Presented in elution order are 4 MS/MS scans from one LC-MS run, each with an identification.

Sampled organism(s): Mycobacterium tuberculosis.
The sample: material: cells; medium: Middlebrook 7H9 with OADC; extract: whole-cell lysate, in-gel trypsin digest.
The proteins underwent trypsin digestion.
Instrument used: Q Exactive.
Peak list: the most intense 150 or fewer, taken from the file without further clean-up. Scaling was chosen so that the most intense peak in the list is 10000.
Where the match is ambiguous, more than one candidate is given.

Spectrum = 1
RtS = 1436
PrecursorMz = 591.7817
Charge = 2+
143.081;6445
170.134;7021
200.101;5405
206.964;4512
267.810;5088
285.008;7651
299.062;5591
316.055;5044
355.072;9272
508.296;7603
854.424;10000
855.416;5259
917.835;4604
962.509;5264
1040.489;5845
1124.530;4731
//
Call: AAGESC(cam)VAVYR
Confidence in the match: 0.90
Ions assigned: 143.081 b2 | 200.101 b3 | 508.296 y4 | 854.424 y7 | 1040.489 y9

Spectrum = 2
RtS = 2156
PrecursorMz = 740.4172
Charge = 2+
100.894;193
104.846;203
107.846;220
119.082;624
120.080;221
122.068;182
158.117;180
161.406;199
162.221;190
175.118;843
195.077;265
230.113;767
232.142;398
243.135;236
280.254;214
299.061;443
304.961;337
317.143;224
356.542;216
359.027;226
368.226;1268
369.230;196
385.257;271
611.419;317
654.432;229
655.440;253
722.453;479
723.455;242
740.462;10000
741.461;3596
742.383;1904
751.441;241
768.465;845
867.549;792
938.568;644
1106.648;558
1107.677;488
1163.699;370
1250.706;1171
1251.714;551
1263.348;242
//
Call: TQSGPAAVNGPVLIR
Confidence in the match: 0.99
Ions assigned: 175.118 y1 | 230.113 b2 | 317.143 b3 | 654.432 y6 | 751.441 y7-NH3 | 768.465 y7 | 867.549 y8 | 938.568 y9 | 1106.648 y11 | 1163.699 y12 | 1250.706 y13 | 1251.714 y13 13C

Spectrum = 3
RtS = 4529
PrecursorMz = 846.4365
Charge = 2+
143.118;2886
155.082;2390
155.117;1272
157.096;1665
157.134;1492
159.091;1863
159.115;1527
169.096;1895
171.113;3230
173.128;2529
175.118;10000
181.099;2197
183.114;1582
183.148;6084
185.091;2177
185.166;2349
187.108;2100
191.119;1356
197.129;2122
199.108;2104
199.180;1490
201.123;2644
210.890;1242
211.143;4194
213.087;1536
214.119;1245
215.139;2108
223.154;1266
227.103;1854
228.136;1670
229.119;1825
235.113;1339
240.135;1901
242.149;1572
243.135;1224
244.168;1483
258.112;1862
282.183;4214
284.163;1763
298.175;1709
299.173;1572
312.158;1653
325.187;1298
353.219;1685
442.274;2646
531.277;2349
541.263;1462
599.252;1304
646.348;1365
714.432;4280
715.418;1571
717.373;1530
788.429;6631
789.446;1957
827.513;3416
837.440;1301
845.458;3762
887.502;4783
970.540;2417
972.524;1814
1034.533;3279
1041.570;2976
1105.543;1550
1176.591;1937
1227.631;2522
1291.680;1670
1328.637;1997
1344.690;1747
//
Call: VSITDAAM(ox)VAAATLADR
Confidence in the match: 0.90
Ions assigned: 159.115 a2 | 169.096 b2-H2O | 175.118 y1 | 187.108 b2 | 214.119 internal AAA | 242.149 internal VAA | 282.183 b3-H2O | 646.348 y6 | 788.429 y8 | 837.440 precursor-H2O(2+) | 887.502 y9 | 1034.533 y10 | 1041.570 y11-CH4SO | 1176.591 y12 | 1227.631 y13-CH4SO

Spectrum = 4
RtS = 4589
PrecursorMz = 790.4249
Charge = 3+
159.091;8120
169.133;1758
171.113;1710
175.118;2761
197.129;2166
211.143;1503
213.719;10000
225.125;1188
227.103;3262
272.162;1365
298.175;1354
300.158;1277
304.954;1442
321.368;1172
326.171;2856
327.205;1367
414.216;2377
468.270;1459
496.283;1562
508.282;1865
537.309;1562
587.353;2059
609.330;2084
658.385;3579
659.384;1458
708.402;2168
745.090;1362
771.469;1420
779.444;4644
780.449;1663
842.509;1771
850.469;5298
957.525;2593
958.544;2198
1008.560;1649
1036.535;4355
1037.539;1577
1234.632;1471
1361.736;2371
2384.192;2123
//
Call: VGAWVPLGEVPEVWAAVTSVFR
Confidence in the match: 0.90
Ions assigned: 159.091 W immonium | 175.118 y1 | 326.171 internal EVP | 414.216 b4 | 508.282 y4 | 609.330 y5 | 708.402 y6 | 779.444 y7 | 780.449 y7 13C | 850.469 y8 | 1008.560 b10 | 1036.535 y9 | 1037.539 y9 13C | 1234.632 b12 | 1361.736 y12